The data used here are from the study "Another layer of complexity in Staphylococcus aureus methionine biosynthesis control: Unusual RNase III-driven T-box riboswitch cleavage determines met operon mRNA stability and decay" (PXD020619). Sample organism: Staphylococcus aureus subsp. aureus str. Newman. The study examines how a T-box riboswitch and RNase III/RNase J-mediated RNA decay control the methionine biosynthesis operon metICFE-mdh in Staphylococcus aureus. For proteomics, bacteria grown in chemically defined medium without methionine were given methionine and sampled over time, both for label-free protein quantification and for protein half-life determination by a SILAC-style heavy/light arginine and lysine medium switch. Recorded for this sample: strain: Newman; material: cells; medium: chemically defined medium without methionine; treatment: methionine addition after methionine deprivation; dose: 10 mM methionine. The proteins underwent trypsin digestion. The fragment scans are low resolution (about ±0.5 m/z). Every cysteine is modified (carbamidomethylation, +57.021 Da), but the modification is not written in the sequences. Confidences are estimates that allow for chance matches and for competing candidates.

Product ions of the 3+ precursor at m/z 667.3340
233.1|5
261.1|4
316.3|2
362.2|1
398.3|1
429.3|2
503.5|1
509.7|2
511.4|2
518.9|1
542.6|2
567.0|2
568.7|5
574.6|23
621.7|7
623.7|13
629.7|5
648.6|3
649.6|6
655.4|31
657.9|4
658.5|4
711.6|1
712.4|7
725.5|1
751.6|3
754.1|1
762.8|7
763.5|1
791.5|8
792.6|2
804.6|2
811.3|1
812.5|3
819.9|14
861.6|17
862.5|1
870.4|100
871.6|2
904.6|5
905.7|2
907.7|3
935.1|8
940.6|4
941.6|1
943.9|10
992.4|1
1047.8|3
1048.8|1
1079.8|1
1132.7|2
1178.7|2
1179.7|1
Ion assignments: 870.4 (y16++), 861.6 (y16-H2O++), 819.9 (y15++), 943.9 (y17++), 648.6 (b6), 907.7 (y8), 751.6 (y6), 567.0 (b11-H2O++)
Match: IFTNTANAMEGVTDDVK(+8)R(+10)
Certainty: 99%
Molecular formula: C71[13C]12H136N18[15N]6O30S | Theoretical neutral mass: 1998.9800 Da | Precursor error: +0.1 ppm | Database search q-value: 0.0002 | Precursor neutral mass: 1998.980 Da